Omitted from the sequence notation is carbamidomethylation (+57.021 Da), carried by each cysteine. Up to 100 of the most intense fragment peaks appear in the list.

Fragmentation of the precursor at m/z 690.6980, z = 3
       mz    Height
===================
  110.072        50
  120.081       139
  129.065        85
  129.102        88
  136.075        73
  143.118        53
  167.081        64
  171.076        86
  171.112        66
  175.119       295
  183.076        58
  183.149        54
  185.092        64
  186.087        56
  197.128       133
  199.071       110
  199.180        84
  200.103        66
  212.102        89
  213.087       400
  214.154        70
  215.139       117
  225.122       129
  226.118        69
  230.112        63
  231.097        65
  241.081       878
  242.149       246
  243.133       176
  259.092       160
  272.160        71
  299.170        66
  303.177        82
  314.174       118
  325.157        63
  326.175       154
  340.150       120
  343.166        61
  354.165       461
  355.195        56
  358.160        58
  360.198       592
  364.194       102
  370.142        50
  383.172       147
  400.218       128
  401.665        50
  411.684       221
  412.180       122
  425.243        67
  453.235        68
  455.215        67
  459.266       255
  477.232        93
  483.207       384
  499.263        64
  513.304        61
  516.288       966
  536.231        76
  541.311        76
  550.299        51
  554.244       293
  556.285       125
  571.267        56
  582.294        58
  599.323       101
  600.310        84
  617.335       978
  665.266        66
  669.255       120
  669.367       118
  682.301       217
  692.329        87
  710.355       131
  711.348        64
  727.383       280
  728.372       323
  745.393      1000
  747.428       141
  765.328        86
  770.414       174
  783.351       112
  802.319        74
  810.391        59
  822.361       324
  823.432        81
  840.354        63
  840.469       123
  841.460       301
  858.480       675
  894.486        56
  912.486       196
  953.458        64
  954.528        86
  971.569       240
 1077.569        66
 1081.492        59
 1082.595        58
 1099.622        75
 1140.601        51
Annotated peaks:
143.118  internal-GL-CO
171.112  internal-GL
175.119  y1
186.087  internal-GQ
200.103  internal-AQ
212.102  internal-QT-H2O
214.154  internal-LQ-CO
215.139  internal-EL-CO
225.122  internal-EL-H2O
230.112  internal-QT
231.097  a2
241.081  b2-H2O
242.149  internal-LQ
243.133  internal-EL
259.092  b2
272.160  internal-TGL
299.170  internal-GLQ
303.177  y2
354.165  b3-H2O
360.198  y3
364.194  y7-H2O++
400.218  internal-QTGL
459.266  y4
483.207  b4-H2O
499.263  y5-NH3
516.288  y5
541.311  y10-H2O++
554.244  b5-H2O
599.323  y6-H2O
600.310  y6-NH3
617.335  y6
682.301  b6-H2O
727.383  y7-H2O
728.372  y7-NH3
745.393  y7
783.351  b7-H2O
840.469  y8-H2O
858.480  y8
953.458  b9-H2O
954.528  y9-NH3
971.569  y9
1082.595  y10-NH3
1099.622  y10
Possible peptides:
1) [Acetyl]-SELEAQTGLQILQTGVGQR | 99%
Modified residues: acetylation on the N-terminus | Error: -1.5 ppm | Cleavages seen: 11 of 18 | Protein's organism: Homo sapiens | Measured neutral mass: 2069.072 Da

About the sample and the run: The sample comes from Homo sapiens. Proteolysis was carried out with trypsin. Precursors were fragmented using HCD.